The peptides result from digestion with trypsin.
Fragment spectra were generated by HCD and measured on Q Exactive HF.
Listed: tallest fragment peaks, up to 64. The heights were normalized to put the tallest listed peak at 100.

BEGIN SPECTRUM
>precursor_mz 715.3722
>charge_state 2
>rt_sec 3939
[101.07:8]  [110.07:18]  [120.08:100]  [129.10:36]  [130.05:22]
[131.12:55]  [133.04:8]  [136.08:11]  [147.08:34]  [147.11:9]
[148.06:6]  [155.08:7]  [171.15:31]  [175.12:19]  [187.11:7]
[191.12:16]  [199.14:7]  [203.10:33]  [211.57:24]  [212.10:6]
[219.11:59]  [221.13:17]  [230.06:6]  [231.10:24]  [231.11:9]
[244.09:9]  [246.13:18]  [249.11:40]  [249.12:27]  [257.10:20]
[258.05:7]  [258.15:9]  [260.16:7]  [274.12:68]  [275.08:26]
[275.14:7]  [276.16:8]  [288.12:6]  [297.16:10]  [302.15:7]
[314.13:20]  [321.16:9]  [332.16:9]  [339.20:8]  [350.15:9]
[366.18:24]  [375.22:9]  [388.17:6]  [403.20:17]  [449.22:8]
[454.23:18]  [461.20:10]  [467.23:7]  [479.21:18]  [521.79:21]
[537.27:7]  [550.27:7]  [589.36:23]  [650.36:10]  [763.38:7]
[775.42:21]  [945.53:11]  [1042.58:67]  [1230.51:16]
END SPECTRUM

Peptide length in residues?
A total of 13 residues.

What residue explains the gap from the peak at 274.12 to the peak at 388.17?
Here the gap is 114.05, a match for asparagine (N) with its residue mass of 114.04.

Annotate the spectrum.
147.11 [y1 +K] | 276.16 [y2 +E] | 375.22 [y3 +V] | 589.36 [y5 +TI] | 775.42 [y7 +AD] | 945.53 [y9 +GL] | 1042.58 [y10 +P] | 521.79 [y10++] | 274.12 [b2 +LC(+57.02)] | 388.17 [b3 +N] | 129.10 [y1-H2O] | 258.15 [y2-H2O] | 246.13 [a2] | 288.12 [internal ADT] | 339.20 [internal PGLA] | 454.23 [internal PGLAD] | 133.04 [imm. C(cam)]

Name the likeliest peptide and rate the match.
LC(+57.02)NPGLADTIVEK
Confidence in the match: confident

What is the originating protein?
Glycogen phosphorylase, brain form (PYGB, P11216), residues 495 to 507.